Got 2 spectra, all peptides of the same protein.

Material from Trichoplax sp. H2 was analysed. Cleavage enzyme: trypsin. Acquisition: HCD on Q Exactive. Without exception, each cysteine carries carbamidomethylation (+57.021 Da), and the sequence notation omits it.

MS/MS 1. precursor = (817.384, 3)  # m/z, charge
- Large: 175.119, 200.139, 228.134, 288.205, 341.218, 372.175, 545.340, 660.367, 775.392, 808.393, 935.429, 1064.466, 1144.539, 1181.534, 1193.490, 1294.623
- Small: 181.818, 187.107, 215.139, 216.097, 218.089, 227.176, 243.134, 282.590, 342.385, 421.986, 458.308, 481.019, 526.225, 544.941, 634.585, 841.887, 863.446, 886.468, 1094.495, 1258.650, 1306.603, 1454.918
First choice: SVTNLDKQEEIEECDDSGILR
Confidence in the match: 0.99
Fragment annotation: 545.340 is y5; 1064.466 is y9; 935.429 is y8; 175.119 is y1; 775.392 is y7; 372.175 is int EEI; 288.205 is y2; 1144.539 is b10; 1193.490 is y10; 660.367 is y6; 886.468 is b8; 1306.603 is y11; 187.107 is b2; 458.308 is y4

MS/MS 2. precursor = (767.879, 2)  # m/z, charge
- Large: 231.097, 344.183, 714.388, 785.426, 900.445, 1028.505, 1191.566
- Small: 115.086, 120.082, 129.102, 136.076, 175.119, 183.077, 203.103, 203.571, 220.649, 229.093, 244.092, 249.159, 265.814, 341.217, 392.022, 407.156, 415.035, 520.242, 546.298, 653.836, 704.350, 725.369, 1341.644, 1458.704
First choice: TELYQDAPASGAGVR
Confidence in the match: 0.99
Fragment annotation: 231.097 is b2; 714.388 is y8; 344.183 is b3; 785.426 is y9; 900.445 is y10; 1028.505 is y11; 1191.566 is y12; 203.103 is a2; 136.076 is imm. Y; 546.298 is y6; 520.242 is int LYQD; 407.156 is int YQD; 244.092 is int QD; 175.119 is y1

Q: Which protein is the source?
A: Anion exchange protein (TRIADDRAFT_54168, B3RRA8, Trichoplax adhaerens).

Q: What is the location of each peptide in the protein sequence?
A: TELYQDAPASGAGVR (211-225), SVTNLDKQEEIEECDDSGILR (309-329).

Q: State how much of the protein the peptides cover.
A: Residue count: 36 covered of 1064 total (3%).